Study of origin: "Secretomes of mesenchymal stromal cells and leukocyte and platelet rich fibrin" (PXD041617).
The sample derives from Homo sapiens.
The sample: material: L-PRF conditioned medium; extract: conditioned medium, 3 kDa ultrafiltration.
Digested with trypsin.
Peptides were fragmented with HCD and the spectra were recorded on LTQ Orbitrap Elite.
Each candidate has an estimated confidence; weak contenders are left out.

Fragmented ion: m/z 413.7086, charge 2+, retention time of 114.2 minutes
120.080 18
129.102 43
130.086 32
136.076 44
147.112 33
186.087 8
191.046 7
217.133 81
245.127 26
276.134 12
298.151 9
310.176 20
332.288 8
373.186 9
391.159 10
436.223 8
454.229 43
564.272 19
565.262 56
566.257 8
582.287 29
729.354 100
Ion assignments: 147.112 y1, 310.176 y2, 454.229 y4, 582.287 y5, 729.354 y6, 245.127 b2, 373.186 b3, 129.102 y1-H2O, 130.086 y1-NH3, 564.272 y5-H2O, 565.262 y5-NH3, 217.133 a2, 186.087 int. QG, 276.134 int. FQ, 120.080 immonium F, 136.076 immonium Y
Call: PFQGSYK
Assignment confidence: firm
Runners-up: none in contention
Modified residues: none | Monoisotopic mass: 825.4021 Da | Error: +0.7 ppm | Bond coverage: 5 of 6 | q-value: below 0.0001 | Neutral mass: 825.403 Da | Termini: one end was not made by the enzyme